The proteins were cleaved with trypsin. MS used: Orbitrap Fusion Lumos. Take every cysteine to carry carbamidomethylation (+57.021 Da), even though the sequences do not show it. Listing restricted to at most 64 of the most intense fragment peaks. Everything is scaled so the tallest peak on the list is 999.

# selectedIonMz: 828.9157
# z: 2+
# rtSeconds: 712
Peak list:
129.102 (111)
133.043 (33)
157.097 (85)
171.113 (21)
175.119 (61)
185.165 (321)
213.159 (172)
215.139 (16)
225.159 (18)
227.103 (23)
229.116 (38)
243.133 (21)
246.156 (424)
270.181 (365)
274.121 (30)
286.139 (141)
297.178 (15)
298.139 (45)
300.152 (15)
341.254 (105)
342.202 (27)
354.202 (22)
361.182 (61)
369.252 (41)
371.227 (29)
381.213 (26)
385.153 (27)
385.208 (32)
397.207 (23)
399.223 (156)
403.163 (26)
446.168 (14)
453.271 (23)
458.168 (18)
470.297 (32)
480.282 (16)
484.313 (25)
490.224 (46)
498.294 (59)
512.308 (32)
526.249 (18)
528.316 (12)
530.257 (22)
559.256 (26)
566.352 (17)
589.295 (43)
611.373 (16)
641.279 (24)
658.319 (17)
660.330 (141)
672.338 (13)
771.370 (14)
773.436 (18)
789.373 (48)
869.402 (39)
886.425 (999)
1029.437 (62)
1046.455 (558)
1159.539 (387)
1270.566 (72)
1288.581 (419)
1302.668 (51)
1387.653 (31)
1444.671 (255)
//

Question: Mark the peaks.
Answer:
175.119 → y1
246.156 → y2
361.182 → y3
490.224 → y4
589.295 → y5
660.330 → y6
789.373 → y7
886.425 → y8
1046.455 → y9
1159.539 → y10
1288.581 → y11
1387.653 → y12
1444.671 → y13
213.159 → b2
270.181 → b3
369.252 → b4
498.294 → b5
611.373 → b6
869.402 → y8-NH3
1029.437 → y9-NH3
1270.566 → y11-H2O
480.282 → b5-H2O
185.165 → a2
341.254 → a4
470.297 → a5
129.102 → int. GV-CO
157.097 → int. GV
171.113 → int. IG
215.139 → int. EL-CO
227.103 → int. PE
229.116 → int. VE
243.133 → int. EL
274.121 → int. LC
286.139 → int. GVE
298.139 → int. PEA
300.152 → int. EAV
342.202 → int. VEL
385.153 → int. ELC-H2O
397.207 → int. PEAV
399.223 → int. IGVE
403.163 → int. ELC
458.168 → int. CPEA
526.249 → int. PEAVE
641.279 → int. PEAVED
133.043 → imm. C(cam)

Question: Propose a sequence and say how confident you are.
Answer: VIGVELCPEAVEDAR
Confidence in the match: confident

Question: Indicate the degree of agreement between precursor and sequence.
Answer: Against the calculated m/z of 828.9167, the error is -1.2 ppm.